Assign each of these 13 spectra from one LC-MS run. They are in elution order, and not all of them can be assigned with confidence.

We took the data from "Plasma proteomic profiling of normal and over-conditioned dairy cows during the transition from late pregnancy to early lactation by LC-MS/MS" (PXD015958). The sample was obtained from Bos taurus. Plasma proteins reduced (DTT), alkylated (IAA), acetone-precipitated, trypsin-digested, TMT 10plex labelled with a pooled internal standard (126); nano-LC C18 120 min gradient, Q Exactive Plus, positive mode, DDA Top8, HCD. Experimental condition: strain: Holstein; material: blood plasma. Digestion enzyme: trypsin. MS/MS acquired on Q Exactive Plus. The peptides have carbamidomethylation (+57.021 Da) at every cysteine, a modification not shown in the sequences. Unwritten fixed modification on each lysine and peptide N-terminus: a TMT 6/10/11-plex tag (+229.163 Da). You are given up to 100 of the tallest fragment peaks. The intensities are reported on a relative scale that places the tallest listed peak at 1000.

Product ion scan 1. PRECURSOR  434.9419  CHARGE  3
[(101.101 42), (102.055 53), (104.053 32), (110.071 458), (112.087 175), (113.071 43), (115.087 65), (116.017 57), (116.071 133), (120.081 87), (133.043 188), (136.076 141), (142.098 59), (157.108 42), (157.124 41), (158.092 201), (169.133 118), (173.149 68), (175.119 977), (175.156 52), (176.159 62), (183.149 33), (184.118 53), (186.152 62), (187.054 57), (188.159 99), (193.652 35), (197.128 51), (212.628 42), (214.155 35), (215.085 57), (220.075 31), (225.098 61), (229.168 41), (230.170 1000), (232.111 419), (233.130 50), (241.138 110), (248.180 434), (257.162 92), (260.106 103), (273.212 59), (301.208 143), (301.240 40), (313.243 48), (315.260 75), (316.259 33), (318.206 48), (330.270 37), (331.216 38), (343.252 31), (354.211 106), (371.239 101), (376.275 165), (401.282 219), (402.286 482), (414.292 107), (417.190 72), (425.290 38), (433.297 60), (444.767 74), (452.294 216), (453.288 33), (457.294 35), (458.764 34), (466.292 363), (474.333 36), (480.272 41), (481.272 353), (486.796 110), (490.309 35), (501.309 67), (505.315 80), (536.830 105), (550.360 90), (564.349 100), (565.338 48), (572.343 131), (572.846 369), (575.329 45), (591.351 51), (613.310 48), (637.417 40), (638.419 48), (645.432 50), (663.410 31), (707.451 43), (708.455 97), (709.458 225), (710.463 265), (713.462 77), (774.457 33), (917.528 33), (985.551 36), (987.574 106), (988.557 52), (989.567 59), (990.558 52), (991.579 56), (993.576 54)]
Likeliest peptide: AICKPVR with an M+1 precursor (confidence 0.85)
Peak assignments:
230.170,intact tag
175.119,y1
466.292,b4²⁺
158.092,y1-NH3
133.043,Imm-C(cam)
112.087,Imm-R-NH3
301.208,b1
414.292,b2
354.211,y3-NH3
371.239,y3
564.349,b6²⁺
257.162,y2-NH3
444.767,y5²⁺
501.309,y6²⁺
273.212,a1
157.108,y1-H2O

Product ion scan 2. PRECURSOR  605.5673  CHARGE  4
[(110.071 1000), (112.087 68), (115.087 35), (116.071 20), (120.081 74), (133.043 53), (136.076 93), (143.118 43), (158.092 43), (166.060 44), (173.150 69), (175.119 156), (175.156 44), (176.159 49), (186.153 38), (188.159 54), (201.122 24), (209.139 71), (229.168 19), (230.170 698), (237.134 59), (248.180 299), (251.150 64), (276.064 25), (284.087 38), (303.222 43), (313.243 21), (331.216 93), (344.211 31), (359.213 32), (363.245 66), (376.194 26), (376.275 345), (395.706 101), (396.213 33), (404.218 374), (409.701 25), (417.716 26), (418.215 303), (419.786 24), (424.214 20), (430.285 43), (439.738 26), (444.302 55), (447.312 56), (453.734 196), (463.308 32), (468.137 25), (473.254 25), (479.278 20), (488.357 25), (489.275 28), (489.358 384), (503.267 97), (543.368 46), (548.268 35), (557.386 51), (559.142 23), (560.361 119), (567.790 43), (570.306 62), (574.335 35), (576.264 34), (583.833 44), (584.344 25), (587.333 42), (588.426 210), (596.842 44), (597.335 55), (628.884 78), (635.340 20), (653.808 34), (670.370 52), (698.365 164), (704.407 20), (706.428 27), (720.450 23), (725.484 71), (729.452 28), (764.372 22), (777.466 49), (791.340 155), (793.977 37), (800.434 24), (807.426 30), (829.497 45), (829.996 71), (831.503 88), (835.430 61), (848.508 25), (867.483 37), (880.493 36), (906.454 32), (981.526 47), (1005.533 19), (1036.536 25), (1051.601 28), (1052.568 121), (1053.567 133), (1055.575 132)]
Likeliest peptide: QQTQ[Ammonia-loss]HAVEGDCDIHVLK (confidence 0.60) / QQ[Ammonia-loss]TQHAVEGDCDIHVLK (confidence 0.05) / Q[Ammonia-loss]QTQHAVEGDCDIHVLK (confidence 0.05)
The doubt is over which residue is modified.
Peak assignments for the leading candidate:
110.071,Imm-H
230.170,intact tag
489.358,y2
376.275,y1
418.215,b5²⁺
588.426,y3
453.734,b6²⁺
698.365,b4
791.340,b12²⁺
503.267,b7²⁺
725.484,y4
363.245,y4²⁺
570.306,b3-NH3
835.430,b5
133.043,Imm-C(cam)
670.370,a4
567.790,b8²⁺
587.333,b3
653.808,b10²⁺
906.454,b6
807.426,a5
409.701,b5-NH3²⁺
419.786,y5²⁺
1005.533,b7

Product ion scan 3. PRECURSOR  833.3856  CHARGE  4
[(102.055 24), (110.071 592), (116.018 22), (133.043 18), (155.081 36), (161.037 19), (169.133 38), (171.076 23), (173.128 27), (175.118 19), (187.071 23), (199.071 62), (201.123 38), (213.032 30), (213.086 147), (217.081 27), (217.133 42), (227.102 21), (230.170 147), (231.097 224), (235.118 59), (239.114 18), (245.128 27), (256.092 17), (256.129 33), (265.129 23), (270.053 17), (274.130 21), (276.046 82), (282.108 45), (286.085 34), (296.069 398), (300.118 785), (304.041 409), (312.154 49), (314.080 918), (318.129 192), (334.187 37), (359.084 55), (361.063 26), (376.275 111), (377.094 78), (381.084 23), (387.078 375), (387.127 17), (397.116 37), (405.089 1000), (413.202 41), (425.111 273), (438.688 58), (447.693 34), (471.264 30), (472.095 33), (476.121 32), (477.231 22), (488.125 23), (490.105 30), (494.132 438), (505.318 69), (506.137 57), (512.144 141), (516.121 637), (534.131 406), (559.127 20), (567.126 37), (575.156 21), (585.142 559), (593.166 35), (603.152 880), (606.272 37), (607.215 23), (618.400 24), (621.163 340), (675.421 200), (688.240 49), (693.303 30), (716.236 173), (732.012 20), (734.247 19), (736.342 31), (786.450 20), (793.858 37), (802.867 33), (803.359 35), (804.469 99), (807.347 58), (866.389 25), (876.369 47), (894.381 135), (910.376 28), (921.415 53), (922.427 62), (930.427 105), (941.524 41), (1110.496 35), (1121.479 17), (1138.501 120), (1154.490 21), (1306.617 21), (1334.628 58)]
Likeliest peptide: SCESNSPFPVHP[Oxidation]GTPECCTHEGLEK (confidence 0.55) / SCESNSPFPVHPGTP[Oxidation]ECCTHEGLEK (confidence 0.20)
The doubt is over which residue is modified.
Peak assignments for the leading candidate:
110.071,Imm-H
675.421,y4
230.170,intact tag
894.381,b6
1138.501,b8
376.275,y1
930.427,y14²⁺
804.469,y5
505.318,y2
1334.628,b10
807.347,b5
921.415,y14-H2O²⁺
876.369,b6-H2O
941.524,y6
606.272,b3
736.342,b11²⁺
471.264,y6²⁺
693.303,b4
866.389,a6
102.055,Imm-E
618.400,y3
477.231,b2
786.450,y5-H2O
133.043,Imm-C(cam)
1121.479,b8-NH3

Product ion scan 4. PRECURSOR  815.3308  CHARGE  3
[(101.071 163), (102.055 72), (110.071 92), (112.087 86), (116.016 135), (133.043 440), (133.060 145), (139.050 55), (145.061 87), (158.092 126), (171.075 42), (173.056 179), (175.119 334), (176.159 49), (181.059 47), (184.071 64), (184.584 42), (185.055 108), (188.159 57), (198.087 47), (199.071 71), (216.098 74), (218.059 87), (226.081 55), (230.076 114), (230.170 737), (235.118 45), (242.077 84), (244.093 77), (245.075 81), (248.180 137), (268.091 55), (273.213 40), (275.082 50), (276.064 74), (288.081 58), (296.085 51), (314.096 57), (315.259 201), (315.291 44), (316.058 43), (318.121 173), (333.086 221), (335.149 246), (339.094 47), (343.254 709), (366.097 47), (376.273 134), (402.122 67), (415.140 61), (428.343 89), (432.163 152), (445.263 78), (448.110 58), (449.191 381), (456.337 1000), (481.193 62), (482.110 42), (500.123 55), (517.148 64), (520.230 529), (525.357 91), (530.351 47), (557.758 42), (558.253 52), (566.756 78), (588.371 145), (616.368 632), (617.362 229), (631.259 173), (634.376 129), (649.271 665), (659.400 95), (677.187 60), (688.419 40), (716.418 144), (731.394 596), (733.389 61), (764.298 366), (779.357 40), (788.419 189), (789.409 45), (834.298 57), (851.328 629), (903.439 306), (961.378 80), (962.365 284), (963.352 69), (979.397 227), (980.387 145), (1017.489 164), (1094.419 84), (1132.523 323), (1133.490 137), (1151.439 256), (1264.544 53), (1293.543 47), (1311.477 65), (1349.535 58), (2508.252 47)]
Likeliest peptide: LLCN[Deamidated]GDNDCGDQSDEANCR with an M+1 precursor (confidence 0.90)
Peak assignments:
456.337,b2
230.170,intact tag
343.254,b1
649.271,y5
616.368,b3
851.328,y7
731.394,b4
520.230,y4
133.043,Imm-C(cam)
449.191,y3
764.298,y6
175.119,y1
1132.523,b8
903.439,b6
962.365,y8-NH3
1151.439,y10
335.149,y2
979.397,y8
333.086,int(CN[Deamidated]G)
315.259,a1
788.419,b5
173.056,int(N[Deamidated]G)
631.259,y5-H2O
318.121,y2-NH3
1017.489,b7
101.071,Imm-Q
432.163,y3-NH3
588.371,a3
158.092,y1-NH3
230.076,int(DN)
428.343,a2
218.059,int(CG)
145.061,int(N[Deamidated]G-CO)
112.087,Imm-R-NH3
1094.419,y9
245.075,int(DE)
961.378,y8-H2O
244.093,int(DQ)
216.098,int(QS)
276.064,int(CN[Deamidated])
102.055,Imm-E
402.122,int(N[Deamidated]GDN)
1311.477,y11
481.193,y8-H2O²⁺
288.081,int(N[Deamidated]GD)
448.110,int(CN[Deamidated]GD)
834.298,y7-NH3
275.082,int(NC)
198.087,int(QS-H2O)

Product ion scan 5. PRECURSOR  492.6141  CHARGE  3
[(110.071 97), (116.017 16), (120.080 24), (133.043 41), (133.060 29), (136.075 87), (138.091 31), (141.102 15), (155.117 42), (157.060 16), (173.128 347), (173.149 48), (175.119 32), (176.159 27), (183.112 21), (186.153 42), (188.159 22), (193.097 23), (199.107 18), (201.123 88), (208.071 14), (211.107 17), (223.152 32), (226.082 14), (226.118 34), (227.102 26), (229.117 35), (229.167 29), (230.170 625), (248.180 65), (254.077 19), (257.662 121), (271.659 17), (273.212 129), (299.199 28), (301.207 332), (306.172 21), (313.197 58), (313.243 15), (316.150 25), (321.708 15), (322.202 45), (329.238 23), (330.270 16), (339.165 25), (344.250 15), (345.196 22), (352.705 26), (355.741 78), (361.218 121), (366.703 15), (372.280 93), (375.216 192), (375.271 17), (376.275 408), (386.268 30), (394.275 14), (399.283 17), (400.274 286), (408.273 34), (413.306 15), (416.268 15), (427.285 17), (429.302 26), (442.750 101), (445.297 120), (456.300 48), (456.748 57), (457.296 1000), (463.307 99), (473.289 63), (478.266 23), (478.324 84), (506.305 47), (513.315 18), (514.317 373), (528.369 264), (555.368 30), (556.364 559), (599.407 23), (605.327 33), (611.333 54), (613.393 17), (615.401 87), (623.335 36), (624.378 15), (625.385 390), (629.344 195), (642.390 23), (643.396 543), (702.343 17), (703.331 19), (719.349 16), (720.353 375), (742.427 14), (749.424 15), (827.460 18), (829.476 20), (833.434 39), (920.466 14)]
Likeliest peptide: unidentified

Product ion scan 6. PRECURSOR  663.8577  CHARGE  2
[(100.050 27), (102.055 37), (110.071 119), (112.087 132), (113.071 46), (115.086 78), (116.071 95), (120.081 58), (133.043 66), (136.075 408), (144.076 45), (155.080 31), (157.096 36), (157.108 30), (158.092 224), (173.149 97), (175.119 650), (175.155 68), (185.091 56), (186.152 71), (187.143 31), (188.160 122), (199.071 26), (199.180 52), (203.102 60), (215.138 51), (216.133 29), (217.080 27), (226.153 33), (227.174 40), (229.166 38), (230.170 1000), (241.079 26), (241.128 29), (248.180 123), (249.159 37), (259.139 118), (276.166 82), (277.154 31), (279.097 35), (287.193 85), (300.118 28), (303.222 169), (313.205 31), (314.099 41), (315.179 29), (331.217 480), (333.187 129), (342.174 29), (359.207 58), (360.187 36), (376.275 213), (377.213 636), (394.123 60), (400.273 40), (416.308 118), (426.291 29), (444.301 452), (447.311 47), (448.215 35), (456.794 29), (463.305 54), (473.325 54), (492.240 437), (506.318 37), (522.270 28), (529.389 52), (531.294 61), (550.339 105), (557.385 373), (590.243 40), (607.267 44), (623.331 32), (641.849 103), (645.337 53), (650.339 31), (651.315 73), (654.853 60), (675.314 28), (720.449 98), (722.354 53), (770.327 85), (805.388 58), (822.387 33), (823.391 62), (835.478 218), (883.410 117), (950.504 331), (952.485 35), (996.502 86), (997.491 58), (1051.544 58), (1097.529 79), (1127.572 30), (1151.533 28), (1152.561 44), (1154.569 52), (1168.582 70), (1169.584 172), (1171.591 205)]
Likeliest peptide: unknown

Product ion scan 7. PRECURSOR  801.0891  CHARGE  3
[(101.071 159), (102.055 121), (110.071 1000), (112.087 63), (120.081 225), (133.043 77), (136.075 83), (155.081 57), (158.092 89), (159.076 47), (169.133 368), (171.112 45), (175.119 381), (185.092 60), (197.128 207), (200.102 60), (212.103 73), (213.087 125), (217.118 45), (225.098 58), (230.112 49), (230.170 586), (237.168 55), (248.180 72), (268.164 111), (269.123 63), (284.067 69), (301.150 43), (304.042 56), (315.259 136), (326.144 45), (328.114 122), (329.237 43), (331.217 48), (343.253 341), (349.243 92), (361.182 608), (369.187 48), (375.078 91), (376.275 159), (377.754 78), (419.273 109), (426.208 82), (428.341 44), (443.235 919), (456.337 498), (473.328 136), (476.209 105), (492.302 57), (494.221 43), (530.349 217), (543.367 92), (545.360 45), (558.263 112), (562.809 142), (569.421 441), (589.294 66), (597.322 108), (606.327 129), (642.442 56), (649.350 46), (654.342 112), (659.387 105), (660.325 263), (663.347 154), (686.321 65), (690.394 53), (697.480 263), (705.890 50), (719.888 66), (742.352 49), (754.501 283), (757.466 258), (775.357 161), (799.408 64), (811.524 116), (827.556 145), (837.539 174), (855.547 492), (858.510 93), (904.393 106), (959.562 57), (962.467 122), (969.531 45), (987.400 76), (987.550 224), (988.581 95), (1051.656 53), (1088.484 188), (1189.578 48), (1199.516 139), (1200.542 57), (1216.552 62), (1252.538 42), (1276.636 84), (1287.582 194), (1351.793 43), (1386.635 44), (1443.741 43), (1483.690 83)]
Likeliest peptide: LISVDTEHSNIYLQN[Deamidated]GPNR with an M+1 precursor (confidence 0.90)
Peak assignments:
110.071,Imm-H
443.235,y4
230.170,intact tag
456.337,b2
175.119,y1
343.253,b1
757.466,b5
987.550,b7
101.071,Imm-Q
663.347,b10²⁺
562.809,b8²⁺
315.259,a1
606.327,b9²⁺
962.467,y8
102.055,Imm-E
654.342,b10-H2O²⁺
558.263,y5
597.322,b9-H2O²⁺
858.510,b6
543.367,b3
158.092,y1-NH3
1276.636,y11
136.075,Imm-Y
426.208,y4-NH3
719.888,b11²⁺
686.321,y6
799.408,y7
112.087,Imm-R-NH3
269.123,int(GPN)
959.562,a7
642.442,b4
369.187,y3-NH3
428.341,a2

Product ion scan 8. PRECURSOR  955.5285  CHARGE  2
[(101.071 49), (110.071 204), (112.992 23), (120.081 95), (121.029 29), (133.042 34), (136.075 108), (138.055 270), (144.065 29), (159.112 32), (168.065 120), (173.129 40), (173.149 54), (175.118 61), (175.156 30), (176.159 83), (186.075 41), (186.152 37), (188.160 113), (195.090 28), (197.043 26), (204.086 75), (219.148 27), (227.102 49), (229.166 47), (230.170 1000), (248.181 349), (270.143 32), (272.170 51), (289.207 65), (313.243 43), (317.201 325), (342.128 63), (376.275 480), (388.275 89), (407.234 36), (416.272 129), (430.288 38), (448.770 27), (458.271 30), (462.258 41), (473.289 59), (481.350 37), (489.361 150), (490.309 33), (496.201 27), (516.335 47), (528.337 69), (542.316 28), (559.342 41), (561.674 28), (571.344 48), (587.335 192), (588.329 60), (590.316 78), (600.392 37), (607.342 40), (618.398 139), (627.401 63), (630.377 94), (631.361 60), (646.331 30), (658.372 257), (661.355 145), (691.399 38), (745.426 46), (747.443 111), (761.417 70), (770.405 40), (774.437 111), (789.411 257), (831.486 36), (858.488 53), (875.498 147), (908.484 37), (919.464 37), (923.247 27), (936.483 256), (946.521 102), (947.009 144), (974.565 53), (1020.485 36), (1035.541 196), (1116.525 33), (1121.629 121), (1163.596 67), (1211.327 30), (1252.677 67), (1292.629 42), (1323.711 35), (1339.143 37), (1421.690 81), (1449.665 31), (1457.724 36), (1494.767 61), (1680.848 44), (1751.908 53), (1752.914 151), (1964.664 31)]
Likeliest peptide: SVGNAMFVQEELK (confidence 0.99)
Peak assignments:
230.170,intact tag
376.275,y1
317.201,b1
658.372,b5
789.411,b6
936.483,b7
1035.541,b8
587.335,b4
489.361,y2
875.498,y5
947.009,precursor-NH3²⁺
618.398,y3
416.272,b2
1121.629,y7
747.443,y4
946.521,precursor-H2O²⁺
120.081,Imm-F
630.377,a5
388.275,a2
1421.690,b11
761.417,a6
1163.596,b9
1252.677,y8
289.207,a1
1494.767,y11
473.289,b3
974.565,y6
858.488,y5-NH3
101.071,Imm-Q
1292.629,b10
559.342,a4
908.484,a7
600.392,y3-H2O
919.464,b7-NH3
1323.711,y9

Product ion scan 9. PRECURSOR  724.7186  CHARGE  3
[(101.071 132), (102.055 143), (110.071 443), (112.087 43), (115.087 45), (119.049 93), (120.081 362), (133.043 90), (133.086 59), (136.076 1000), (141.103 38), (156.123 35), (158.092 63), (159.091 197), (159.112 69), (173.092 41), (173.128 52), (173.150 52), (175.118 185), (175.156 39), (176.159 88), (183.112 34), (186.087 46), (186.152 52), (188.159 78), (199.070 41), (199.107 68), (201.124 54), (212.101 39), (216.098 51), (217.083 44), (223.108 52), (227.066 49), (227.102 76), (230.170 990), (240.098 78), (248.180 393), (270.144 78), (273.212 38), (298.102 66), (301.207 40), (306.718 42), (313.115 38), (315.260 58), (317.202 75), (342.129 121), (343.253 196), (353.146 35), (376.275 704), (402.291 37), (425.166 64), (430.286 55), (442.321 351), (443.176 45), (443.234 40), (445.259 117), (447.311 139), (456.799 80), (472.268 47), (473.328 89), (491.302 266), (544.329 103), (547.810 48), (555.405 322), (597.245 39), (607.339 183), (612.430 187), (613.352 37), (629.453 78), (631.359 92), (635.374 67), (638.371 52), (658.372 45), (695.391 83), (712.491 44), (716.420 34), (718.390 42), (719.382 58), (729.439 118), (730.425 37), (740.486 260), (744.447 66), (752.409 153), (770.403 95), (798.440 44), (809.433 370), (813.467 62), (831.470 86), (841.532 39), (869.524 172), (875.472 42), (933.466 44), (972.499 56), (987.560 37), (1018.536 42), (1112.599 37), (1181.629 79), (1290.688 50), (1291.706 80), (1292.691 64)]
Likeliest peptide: IVLGQEQDSYGGGFDK with an M+1 precursor (confidence 0.99)
Peak assignments:
136.076,Imm-Y
230.170,intact tag
376.275,y1
809.433,y6
120.081,Imm-F
442.321,b2
555.405,b3
491.302,y2
740.486,b5
343.253,b1
612.430,b4
869.524,b6
752.409,y5
102.055,Imm-E
101.071,Imm-Q
695.391,y4
1181.629,b9-H2O
158.092,int(GQ-CO)
315.260,a1
972.499,y7
638.371,y3
186.087,int(GQ)
712.491,a5
841.532,a6
1112.599,b8

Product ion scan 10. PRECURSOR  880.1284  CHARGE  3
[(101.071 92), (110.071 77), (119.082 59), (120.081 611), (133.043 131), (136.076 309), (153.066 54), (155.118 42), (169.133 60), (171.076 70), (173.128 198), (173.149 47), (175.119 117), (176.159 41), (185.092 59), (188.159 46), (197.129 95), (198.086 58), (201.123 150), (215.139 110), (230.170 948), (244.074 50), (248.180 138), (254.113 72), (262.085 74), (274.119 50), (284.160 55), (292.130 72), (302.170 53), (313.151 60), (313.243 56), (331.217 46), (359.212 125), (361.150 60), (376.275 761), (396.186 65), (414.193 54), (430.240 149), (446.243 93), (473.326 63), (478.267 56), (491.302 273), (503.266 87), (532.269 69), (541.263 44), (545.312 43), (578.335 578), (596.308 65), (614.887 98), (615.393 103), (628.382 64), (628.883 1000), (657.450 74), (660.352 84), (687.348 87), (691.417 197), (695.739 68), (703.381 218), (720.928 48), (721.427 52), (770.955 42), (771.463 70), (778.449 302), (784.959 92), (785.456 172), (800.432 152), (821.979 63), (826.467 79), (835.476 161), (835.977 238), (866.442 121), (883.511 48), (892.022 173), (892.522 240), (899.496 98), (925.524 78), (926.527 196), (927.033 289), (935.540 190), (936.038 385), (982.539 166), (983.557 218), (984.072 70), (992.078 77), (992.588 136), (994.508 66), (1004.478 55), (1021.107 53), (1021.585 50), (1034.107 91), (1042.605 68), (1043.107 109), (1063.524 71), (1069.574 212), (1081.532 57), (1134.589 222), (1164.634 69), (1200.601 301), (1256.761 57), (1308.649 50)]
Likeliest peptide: LSDSAYQSINIP[Oxidation]VTQDMVPSAR with an M+1 precursor (confidence 0.50)
Peak assignments:
230.170,intact tag
136.076,Imm-Y
703.381,b5
430.240,y4
866.442,b6
175.119,y1
101.071,Imm-Q
660.352,y6
1063.524,b8-H2O
994.508,b7
1081.532,b8
1004.478,y9
1308.649,b10
545.312,b3

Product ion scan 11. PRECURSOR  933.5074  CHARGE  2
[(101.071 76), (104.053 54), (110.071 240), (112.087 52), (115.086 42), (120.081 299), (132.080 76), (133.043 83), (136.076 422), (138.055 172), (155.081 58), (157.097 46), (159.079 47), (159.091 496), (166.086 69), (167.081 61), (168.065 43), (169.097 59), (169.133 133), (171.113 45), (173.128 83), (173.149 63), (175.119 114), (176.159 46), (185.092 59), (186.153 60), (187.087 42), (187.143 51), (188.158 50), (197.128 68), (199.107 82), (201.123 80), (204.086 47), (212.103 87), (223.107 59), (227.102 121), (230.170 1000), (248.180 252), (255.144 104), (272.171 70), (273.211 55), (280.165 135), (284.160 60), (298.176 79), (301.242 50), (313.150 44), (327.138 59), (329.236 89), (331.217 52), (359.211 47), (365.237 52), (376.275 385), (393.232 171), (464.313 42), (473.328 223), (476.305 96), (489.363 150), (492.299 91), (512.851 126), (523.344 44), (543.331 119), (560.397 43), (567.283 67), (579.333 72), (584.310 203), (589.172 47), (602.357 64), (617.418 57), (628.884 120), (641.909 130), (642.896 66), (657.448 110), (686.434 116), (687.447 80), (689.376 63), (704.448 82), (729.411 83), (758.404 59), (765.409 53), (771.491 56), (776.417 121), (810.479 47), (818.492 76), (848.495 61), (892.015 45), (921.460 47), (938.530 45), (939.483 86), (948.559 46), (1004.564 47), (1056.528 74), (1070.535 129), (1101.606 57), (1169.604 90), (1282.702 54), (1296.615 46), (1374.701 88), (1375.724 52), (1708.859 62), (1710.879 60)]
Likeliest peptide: YVSWYQLIPGSAPR (confidence 0.99)
Peak assignments:
230.170,intact tag
159.091,Imm-W
136.076,Imm-Y
584.310,y6
393.232,b1
175.119,y1
255.144,y2-NH3
492.299,b2
1169.604,b7
1374.701,y12
101.071,Imm-Q
1056.528,b6
579.333,b3
272.171,y2
567.283,y6-NH3
1101.606,y10
1282.702,b8
765.409,b4
112.087,Imm-R-NH3
365.237,a1
810.479,y8
938.530,y9
313.150,int(PGSA)
464.313,a2

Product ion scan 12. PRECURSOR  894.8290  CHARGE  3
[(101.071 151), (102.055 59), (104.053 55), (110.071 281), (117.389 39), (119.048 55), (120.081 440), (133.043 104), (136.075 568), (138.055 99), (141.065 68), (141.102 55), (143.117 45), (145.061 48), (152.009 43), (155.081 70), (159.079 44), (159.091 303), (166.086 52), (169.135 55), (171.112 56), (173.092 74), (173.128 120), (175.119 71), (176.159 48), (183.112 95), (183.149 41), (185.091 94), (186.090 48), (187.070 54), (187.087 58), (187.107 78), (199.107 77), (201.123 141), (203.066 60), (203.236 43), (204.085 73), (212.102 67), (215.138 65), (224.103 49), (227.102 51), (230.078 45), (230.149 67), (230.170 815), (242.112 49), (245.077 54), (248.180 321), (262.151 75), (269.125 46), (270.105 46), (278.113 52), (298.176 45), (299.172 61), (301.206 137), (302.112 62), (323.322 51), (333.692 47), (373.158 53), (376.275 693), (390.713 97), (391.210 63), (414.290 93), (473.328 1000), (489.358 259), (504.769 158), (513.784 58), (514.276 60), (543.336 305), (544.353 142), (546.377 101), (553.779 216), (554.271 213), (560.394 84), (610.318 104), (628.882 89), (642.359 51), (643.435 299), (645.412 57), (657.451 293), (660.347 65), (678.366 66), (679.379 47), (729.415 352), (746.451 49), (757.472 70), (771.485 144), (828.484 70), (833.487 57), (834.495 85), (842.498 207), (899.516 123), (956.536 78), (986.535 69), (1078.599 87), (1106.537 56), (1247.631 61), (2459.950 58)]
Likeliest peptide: ALECLGGVSISGRTDYNPALK with an M+3 precursor (confidence 0.90)
Peak assignments:
230.170,intact tag
376.275,y1
136.075,Imm-Y
543.336,b3
657.451,y4
489.358,y2
771.485,y5
301.206,b1
133.043,Imm-C(cam)
414.290,b2
560.394,y3
102.055,Imm-E

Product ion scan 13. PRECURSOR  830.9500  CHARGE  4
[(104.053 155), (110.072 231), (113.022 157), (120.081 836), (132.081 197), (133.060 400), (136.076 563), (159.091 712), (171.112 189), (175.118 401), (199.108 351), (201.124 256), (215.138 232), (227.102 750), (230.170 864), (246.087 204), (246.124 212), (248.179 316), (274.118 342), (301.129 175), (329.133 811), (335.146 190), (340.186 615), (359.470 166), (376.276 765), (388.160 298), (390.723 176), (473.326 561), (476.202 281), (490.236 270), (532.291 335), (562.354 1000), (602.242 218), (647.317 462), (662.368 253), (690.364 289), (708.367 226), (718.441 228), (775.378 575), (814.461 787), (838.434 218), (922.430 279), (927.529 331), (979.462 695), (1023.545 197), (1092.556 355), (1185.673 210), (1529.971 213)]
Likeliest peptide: SSQN[Deamidated]QFGILTLSWNIPELVNMGVWK (confidence 0.90)
Peak assignments:
562.354,y2
230.170,intact tag
120.081,Imm-F
376.276,y1
159.091,Imm-W
979.462,b7
340.186,int(IPE)
775.378,b5
647.317,b4
1092.556,b8
532.291,b3
388.160,int(SWN)
922.430,b6
718.441,y4
104.053,Imm-M